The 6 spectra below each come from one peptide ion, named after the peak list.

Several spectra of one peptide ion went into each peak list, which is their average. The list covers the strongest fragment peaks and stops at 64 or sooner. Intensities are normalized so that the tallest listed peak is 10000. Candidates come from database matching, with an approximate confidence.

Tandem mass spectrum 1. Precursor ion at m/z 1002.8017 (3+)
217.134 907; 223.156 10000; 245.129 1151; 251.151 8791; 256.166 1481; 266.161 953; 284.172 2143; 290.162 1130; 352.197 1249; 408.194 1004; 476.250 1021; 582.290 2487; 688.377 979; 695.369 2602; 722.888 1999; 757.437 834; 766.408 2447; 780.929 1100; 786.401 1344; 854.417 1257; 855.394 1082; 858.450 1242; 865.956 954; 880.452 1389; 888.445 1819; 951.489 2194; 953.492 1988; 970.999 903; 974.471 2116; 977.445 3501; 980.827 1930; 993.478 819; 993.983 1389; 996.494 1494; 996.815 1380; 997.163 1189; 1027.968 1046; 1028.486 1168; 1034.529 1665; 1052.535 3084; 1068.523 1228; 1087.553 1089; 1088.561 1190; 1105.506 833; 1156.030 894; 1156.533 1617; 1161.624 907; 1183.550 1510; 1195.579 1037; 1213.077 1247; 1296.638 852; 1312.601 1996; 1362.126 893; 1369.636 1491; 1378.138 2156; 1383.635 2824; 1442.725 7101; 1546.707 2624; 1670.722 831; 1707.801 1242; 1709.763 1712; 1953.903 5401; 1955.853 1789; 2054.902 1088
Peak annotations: 284.17 (y2); 688.38 (y5); 953.49 (y7); 1068.52 (y8); 1183.55 (y9); 1312.60 (y10); 1383.64 (y11); 1546.71 (y12); 1709.76 (y13); 855.39 (y13^2); 1953.90 (y15); 977.45 (y15^2); 2054.90 (y16); 1027.97 (y16^2); 1156.53 (y19^2); 1213.08 (y20^2); 251.15 (b2); 352.20 (b3); 582.29 (b5); 695.37 (b6); 766.41 (b7); 1362.13 (b23^2); 266.16 (y2-H2O); 1369.64 (y23-H2O^2); 1442.73 (b13-H2O); 223.16 (a2); 996.82 (parent-H2O^3); 217.13 (int(PF-CO)); 245.13 (int(PF)); 408.19 (int(PFY)); 997.16 (parent-H2O^3 isotope); 1028.49 (y16^2 isotope)
ID: HITTEIAN[Deamidated]ATPFYYAEDDHQQYLHK (confident)
Monoisotopic mass: 3005.3832 Da
Share of listed intensity explained: 64%

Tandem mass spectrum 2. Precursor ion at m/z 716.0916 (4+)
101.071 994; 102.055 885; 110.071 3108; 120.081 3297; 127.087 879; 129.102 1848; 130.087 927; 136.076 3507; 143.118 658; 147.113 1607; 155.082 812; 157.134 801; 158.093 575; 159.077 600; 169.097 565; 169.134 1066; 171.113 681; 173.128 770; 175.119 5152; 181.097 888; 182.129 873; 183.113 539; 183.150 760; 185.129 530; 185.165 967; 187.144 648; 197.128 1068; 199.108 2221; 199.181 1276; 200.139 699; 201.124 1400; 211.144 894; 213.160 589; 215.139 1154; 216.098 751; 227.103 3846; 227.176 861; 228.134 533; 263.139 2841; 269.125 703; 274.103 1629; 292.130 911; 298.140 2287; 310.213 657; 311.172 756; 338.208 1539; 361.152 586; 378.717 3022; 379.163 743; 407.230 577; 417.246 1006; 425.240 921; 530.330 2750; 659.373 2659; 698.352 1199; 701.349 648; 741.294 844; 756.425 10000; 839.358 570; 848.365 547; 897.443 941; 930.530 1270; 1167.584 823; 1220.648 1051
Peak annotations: 175.12 (y1); 417.25 (y3); 530.33 (y4); 659.37 (y5); 756.43 (y6); 378.72 (y6^2); 155.08 (b2); 269.13 (b3); 741.29 (b13^2); 848.37 (b15^2); 158.09 (y1-NH3); 839.36 (b15-H2O^2); 127.09 (a2); 298.14 (int(PEA)); 102.06 (imm E); 110.07 (imm H)
ID: GPNM[Oxidation]M[Oxidation]IDEDTHAHLTPEAIPELLER (fairly confident)
Monoisotopic mass: 2860.3371 Da
Share of listed intensity explained: 39%

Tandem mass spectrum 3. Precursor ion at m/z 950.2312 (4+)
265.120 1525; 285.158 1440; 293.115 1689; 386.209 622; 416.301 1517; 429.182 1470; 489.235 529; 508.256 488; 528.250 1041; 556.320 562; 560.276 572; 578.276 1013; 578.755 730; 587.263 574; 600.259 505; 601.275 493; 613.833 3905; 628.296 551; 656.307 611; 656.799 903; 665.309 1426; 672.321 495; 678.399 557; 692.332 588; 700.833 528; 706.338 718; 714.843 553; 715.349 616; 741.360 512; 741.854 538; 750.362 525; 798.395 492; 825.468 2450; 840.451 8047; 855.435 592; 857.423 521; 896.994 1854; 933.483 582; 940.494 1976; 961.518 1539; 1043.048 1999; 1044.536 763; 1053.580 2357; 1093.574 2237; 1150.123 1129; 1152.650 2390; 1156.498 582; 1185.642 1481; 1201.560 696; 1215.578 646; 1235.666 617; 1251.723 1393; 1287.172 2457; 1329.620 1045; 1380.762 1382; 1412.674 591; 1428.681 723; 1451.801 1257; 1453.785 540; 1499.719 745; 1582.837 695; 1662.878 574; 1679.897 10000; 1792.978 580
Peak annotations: 416.30 (y3); 678.40 (y5); 825.47 (y6); 940.49 (y7); 1053.58 (y8); 1152.65 (y9); 1251.72 (y10); 1380.76 (y11); 1451.80 (y12); 1582.84 (y13); 1679.90 (y14); 840.45 (y14^2); 1792.98 (y15); 896.99 (y15^2); 961.52 (y16^2); 1043.05 (y17^2); 1093.57 (y18^2); 1150.12 (y19^2); 1185.64 (y20^2); 285.16 (b3); 386.21 (b4); 1201.56 (b11); 601.28 (b11^2); 1329.62 (b12); 665.31 (b12^2); 1428.68 (b13); 714.84 (b13^2); 1499.72 (b14); 750.36 (b14^2); 857.42 (b16^2); 1662.88 (y14-NH3); 656.31 (b12-H2O^2); 656.80 (b12-NH3^2); 741.36 (b14-H2O^2); 741.85 (b14-NH3^2); 798.40 (b15-NH3^2); 265.12 (int(TY)); 293.12 (int(YE)); 429.18 (int(PMAE)); 528.25 (int(PMAEV)); 715.35 (b13^2 isotope)
ID: GVQTNMVYHGNQVALTYEIPMAEVVLDFFDRLK (confident)
Monoisotopic mass: 3796.8957 Da
Share of listed intensity explained: 77%

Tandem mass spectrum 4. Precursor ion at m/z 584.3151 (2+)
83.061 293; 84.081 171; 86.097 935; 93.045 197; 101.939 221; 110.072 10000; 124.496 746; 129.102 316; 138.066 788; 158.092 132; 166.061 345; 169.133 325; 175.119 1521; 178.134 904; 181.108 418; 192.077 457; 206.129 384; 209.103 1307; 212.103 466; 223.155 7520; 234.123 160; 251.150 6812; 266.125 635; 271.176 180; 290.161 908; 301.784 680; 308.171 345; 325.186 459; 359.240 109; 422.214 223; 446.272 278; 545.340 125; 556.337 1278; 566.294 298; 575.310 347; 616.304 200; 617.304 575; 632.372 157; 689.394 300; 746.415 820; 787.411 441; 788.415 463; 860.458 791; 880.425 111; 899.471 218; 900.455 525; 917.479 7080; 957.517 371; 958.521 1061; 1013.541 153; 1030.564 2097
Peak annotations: 175.12 (y1); 359.24 (y3); 446.27 (y4); 545.34 (y5); 632.37 (y6); 689.39 (y7); 746.42 (y8); 860.46 (y9); 917.48 (y10); 1030.56 (y11); 251.15 (b2); 308.17 (b3); 422.21 (b4); 880.43 (b10); 158.09 (y1-NH3); 271.18 (y2-NH3); 899.47 (y10-H2O); 900.46 (y10-NH3); 1013.54 (y11-NH3); 290.16 (b3-H2O); 223.16 (a2); 575.31 (parent-H2O^2); 86.10 (imm L/I); 110.07 (imm H)
ID: HLGNGGSVSAIR (confident)
Monoisotopic mass: 1166.6156 Da
Share of listed intensity explained: 75%

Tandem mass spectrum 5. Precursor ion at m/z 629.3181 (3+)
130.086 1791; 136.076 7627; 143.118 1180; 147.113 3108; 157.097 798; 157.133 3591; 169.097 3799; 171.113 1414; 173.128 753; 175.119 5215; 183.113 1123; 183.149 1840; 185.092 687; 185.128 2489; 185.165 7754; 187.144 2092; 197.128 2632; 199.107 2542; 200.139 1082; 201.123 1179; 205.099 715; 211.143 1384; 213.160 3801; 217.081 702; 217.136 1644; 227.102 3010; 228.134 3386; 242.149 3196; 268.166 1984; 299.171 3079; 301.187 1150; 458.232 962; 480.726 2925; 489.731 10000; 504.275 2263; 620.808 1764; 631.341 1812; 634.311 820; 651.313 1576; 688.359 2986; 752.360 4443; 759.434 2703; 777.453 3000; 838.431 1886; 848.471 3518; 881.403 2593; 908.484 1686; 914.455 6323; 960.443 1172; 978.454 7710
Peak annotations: 175.12 (y1); 504.28 (y4); 651.31 (y5); 752.36 (y6); 881.40 (y7); 978.45 (y8); 489.73 (y8^2); 777.45 (b7); 908.48 (b8); 688.36 (y6-CH4SO); 914.46 (y8-CH4SO); 960.44 (y8-H2O); 480.73 (y8-H2O^2); 759.43 (b7-H2O); 136.08 (imm Y)
ID: GYKLTLTMPETM[Oxidation]SIER (fairly confident)
Monoisotopic mass: 1884.9325 Da
Share of listed intensity explained: 45%

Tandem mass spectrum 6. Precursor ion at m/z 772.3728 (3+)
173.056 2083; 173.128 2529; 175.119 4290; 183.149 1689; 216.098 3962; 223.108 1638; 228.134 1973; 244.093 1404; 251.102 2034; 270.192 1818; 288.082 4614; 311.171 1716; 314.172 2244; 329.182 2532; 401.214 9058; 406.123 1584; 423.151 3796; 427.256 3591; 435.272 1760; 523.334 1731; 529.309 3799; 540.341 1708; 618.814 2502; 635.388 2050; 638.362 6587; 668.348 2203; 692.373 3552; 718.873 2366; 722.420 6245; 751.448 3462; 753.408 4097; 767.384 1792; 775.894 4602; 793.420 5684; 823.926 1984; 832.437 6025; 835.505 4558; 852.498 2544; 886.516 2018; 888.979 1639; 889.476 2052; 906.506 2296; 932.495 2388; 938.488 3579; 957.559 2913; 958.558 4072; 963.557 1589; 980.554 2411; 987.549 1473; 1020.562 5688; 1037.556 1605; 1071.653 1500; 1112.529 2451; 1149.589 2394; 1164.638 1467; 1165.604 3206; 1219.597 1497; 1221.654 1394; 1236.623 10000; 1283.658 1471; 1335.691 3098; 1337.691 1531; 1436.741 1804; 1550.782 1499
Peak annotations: 175.12 (y1); 401.21 (y3); 529.31 (y4); 692.37 (y5); 793.42 (y6); 906.51 (y7); 1149.59 (y9); 1236.62 (y10); 618.81 (y10^2); 1335.69 (y11); 668.35 (y11^2); 1436.74 (y12); 718.87 (y12^2); 889.48 (y15^2); 173.06 (b2); 288.08 (b3); 1219.60 (y10-NH3); 767.38 (y13-H2O^2); 823.93 (y14-H2O^2); 311.17 (int(NLT-H2O)); 329.18 (int(NLT))
ID: GN[Deamidated]DYSILN[Deamidated]TVSENLTYKPER (confident)
Monoisotopic mass: 2314.0965 Da
Share of listed intensity explained: 38%

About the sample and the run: The sample derives from Escherichia coli. Tandem mass spectra were obtained by HCD.